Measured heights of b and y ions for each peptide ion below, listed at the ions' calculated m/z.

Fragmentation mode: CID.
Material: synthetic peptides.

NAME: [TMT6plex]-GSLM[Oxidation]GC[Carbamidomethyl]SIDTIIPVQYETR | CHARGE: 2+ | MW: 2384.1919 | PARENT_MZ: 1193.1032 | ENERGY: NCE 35
#mass	Height	ion
487.308	4.3	b3
892.452	100.0	y7
1005.536	21.7	y8
1006.495	13.0	y17^2+
1051.511	4.3	b8
1118.620	8.7	y9
1166.538	30.4	b9
1219.668	52.2	y10
1267.586	4.3	b10
1334.695	8.7	y11
1380.670	13.0	b11
1493.754	34.8	b12
1534.811	4.3	y13
1751.863	4.3	y15
//

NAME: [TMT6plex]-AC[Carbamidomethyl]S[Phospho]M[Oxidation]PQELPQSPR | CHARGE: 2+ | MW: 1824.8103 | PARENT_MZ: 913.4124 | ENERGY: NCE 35
#mass	Height	ion
272.172	5.0	y2
301.207	5.0	b1
359.204	6.0	y3
461.238	8.0	b2
487.262	2.0	y4
584.315	100.0	y5
628.236	1.0	b3
697.399	54.0	y6
775.272	4.0	b4
826.442	7.0	y7
872.325	39.0	b5
954.500	1.0	y8
1000.383	3.0	b6
1051.553	52.0	y9
1129.426	24.0	b7
1198.589	26.0	y10
1242.510	46.0	b8
1365.587	3.0	y11
1467.621	5.0	b10
1525.617	1.0	y12
1554.653	2.0	b11
//

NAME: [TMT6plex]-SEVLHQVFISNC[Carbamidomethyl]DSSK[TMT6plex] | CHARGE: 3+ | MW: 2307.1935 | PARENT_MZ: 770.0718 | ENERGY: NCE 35
#mass	Height	ion
317.202	1.4	b1
376.276	45.9	y1
398.232	13.5	b5^2+
413.202	4.1	y5^2+
446.245	6.8	b2
462.261	62.2	b6^2+
463.308	16.2	y2
470.224	4.1	y6^2+
511.795	100.0	b7^2+
513.740	27.0	y7^2+
545.313	17.6	b3
550.340	28.4	y3
570.282	6.8	y8^2+
585.329	81.1	b8^2+
641.871	82.4	b9^2+
643.816	8.1	y9^2+
658.397	27.0	b4
665.367	29.7	y4
685.388	27.0	b10^2+
693.350	8.1	y10^2+
742.409	40.6	b11^2+
757.380	27.0	y11^2+
795.456	17.6	b5
822.424	17.6	b12^2+
825.397	27.0	y5
825.909	10.8	y12^2+
879.938	20.3	b13^2+
882.451	8.1	y13^2+
923.515	17.6	b6
931.985	6.8	y14^2+
939.440	39.2	y6
966.970	21.6	b15^2+
996.507	2.7	y15^2+
1022.583	10.8	b7
1026.472	79.7	y7
1139.556	24.3	y8
1169.652	4.1	b8
1282.736	28.4	b9
1286.625	18.9	y9
1369.768	1.4	b10
1385.693	14.9	y10
//

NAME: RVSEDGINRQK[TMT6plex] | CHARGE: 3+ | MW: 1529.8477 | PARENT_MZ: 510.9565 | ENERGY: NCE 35
#mass	Height	ion
322.654	2.0	b6^2+
330.721	2.0	y3^2+
343.209	1.0	b3
376.276	11.0	y1
379.196	4.0	b7^2+
387.743	2.0	y4^2+
436.217	2.0	b8^2+
444.285	2.0	y5^2+
472.251	100.0	b4
504.334	16.0	y2
514.268	1.0	b9^2+
530.309	11.0	y7^2+
578.297	4.0	b10^2+
587.278	53.0	b5
638.346	10.0	y9^2+
644.300	5.0	b6
687.881	28.0	y10^2+
757.384	6.0	b7
774.478	2.0	y4
871.427	1.0	b8
//

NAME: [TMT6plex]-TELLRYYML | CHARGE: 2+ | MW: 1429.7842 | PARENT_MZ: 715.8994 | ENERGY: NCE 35
#mass	Height	ion
263.142	3.0	y2
331.218	7.0	b1
421.768	26.0	b5^2+
460.260	26.0	b2
486.273	2.0	y7^2+
503.300	9.0	b6^2+
550.794	6.0	y8^2+
573.345	24.0	b3
584.832	49.0	b7^2+
650.352	100.0	b8^2+
686.429	18.0	b4
745.370	8.0	y5
842.530	5.0	b5
858.454	11.0	y6
971.538	30.0	y7
1005.593	2.0	b6
1100.581	16.0	y8
1168.656	8.0	b7
1299.697	2.0	b8
//

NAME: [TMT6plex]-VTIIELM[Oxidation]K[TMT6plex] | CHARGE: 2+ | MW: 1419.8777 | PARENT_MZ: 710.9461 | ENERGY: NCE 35
#mass	Height	ion
329.239	80.0	b1
376.276	47.0	y1
383.223	2.0	y4^2+
430.286	49.0	b2
439.765	2.0	y5^2+
523.311	27.0	y2
543.370	94.0	b3
546.830	9.0	y7^2+
636.395	54.0	y3
656.454	97.0	b4
765.438	43.0	y4
785.497	100.0	b5
878.522	73.0	y5
898.581	63.0	b6
991.606	22.0	y6
1045.616	14.0	b7
1092.654	76.0	y7
//